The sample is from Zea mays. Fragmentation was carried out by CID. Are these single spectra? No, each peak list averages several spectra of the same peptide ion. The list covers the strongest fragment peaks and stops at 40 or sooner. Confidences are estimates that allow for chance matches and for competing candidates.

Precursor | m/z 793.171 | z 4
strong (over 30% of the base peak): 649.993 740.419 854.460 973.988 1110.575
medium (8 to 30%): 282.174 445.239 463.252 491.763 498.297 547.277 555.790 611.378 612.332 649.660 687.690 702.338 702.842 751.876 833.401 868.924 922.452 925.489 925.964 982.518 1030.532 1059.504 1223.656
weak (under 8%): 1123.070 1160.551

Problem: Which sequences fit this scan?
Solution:
#1 RVEILENAGQLPLAYVTAATHGLTEFAER | 0.99

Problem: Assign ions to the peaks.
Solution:
m/z 973.988: y18(2+)
m/z 1110.575: b10
m/z 649.993: y18(3+) M+1
m/z 740.419: b6
m/z 854.460: b7
m/z 649.660: y18(3+)
m/z 868.924: y16(2+)
m/z 612.332: b11(2+)
m/z 982.518: b9
m/z 611.378: b5
m/z 925.489: b8
m/z 833.401: y15(2+)
m/z 463.252: b8(2+)
m/z 1223.656: b11
m/z 555.790: b10(2+)
m/z 498.297: b4
m/z 491.763: b9(2+)
m/z 702.842: y13(2+) M+1
m/z 922.452: y8
m/z 1030.532: y19(2+)
m/z 702.338: y13(2+)
m/z 751.876: y14(2+)
m/z 547.277: b10-NH3(2+)
m/z 1059.504: y9
m/z 282.174: int(PLA)
m/z 445.239: int(PLAY)
m/z 1123.070: y21(2+)
m/z 1160.551: y10